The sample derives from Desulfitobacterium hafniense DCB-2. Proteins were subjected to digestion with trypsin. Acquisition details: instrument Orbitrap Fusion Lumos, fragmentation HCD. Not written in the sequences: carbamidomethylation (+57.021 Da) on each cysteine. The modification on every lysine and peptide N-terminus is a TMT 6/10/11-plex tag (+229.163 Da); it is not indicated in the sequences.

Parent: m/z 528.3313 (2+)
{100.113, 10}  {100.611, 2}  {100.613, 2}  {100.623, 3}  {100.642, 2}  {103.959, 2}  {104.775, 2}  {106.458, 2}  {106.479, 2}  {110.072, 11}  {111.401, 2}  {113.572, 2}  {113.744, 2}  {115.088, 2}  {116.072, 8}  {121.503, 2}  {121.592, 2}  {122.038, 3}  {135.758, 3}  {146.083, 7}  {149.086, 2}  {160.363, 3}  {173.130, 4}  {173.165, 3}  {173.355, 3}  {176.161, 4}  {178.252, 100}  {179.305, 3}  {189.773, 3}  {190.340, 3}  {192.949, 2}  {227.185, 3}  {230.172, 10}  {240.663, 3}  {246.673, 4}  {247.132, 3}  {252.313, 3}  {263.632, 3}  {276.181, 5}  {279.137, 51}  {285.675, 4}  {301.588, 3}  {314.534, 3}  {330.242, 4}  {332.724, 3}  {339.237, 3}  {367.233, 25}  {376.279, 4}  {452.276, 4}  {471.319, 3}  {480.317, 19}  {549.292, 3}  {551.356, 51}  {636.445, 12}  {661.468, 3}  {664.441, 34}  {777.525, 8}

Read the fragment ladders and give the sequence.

The precursor m/z of 528.3313 at charge 2+ translates to a neutral mass of 1054.648 Da.

The b ions, taken from the N-terminus, build up from a proton (1.007):
b1 367.233: +366.226 = H with the terminal +229.16
b2 480.317: +113.084 = L/I
b3 551.356: +71.039 = A
b4 664.441: +113.085 = L/I
b5 777.525: +113.084 = L/I
Going from the last b ion to the whole peptide (MH+ minus water): 260.12 = a gap that could be L/I + M(+15.99), or P + Y

These steps get as far as HLALL[gap 260.12], leaving the gaps open. I and L are not distinguished.

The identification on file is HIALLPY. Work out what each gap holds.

The gap of 260.12 is PY, calculated 260.116.
Peptide mass: 1054.638 Da (calculated).

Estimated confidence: 0.85
Ion assignments: 279.137 is y2 +PY, 367.233 is b1 +H, 480.317 is b2 +I, 551.356 is b3 +A, 664.441 is b4 +L, 332.724 is b4^2, 777.525 is b5 +L, 339.237 is a1, 636.445 is a4, 110.072 is imm H, 230.172 is whole tag